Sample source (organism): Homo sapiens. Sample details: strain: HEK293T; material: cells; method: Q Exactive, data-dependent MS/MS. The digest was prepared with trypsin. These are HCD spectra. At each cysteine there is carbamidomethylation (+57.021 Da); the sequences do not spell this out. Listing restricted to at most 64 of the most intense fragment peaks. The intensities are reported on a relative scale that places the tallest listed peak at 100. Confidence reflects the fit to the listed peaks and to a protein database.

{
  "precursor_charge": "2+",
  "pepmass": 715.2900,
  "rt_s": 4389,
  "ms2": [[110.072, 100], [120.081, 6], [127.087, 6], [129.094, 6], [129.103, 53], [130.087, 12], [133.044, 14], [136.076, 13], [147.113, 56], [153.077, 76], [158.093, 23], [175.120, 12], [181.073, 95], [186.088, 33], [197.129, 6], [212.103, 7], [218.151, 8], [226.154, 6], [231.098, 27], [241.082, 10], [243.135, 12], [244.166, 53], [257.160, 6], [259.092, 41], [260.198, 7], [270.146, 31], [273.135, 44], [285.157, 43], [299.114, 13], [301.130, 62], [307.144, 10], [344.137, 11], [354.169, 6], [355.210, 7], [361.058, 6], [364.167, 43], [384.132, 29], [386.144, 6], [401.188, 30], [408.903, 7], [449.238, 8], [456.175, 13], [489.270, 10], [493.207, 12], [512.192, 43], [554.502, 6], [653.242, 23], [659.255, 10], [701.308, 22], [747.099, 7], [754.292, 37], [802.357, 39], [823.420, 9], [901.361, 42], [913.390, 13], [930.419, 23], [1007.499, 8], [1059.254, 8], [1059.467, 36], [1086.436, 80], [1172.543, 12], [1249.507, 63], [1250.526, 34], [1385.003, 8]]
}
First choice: (+43.01)-HYGQFTCEGCK
Certainty: 0.99
Mods: carbamylation on the N-terminus
Elemental formula: C59H84N18O20S2
Calculated mass: 1428.5551 Da
Neutral mass: 1428.565 Da
Order not fixed by the main ion series: G3-Q4
Fragment assignments:
147.113	y1
307.144	y2
364.167	y3
493.207	y4
653.242	y5
754.292	y6
901.361	y7
1086.436	y9
1249.507	y10
181.073	b1
344.137	b2
129.103	y1-H2O
130.087	y1-NH3
512.192	b4-NH3
659.255	b5-NH3
153.077	a1
158.093	internal GQ-CO
186.088	internal GQ
110.072	imm. H
120.081	imm. F
133.044	imm. C(cam)
136.076	imm. Y